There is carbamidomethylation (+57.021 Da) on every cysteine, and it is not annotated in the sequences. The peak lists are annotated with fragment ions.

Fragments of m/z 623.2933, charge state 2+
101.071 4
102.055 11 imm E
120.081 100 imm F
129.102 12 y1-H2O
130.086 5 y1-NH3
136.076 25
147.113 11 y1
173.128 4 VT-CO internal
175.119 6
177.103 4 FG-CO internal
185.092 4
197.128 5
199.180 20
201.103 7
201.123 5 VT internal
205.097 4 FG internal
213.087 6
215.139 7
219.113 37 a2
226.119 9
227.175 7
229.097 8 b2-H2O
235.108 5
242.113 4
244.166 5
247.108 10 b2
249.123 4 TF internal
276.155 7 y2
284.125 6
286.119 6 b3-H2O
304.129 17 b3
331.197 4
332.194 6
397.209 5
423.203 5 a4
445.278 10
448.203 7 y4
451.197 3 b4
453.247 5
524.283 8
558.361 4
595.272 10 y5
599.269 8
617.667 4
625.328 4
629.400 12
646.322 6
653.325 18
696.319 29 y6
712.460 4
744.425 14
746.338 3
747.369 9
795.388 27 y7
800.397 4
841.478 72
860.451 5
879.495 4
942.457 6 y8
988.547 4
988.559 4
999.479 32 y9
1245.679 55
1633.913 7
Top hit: (ac)-GFGFVTFGDEK 0.75
Precursor neutral mass: 1244.572 Da

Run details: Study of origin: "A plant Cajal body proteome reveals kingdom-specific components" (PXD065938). The sample was prepared from Nicotiana benthamiana. Sample details: material: leaf nuclear fractions and isolated Cajal bodies; extract: fluorescence-activated sorted nuclei and particles, crosslink reversed; method: label-free, Orbitrap Exploris 480, top20 HCD; pooled peak list. The proteins had been digested by trypsin. Where isotope peaks gave a fragment's charge, it was converted to its singly charged m/z.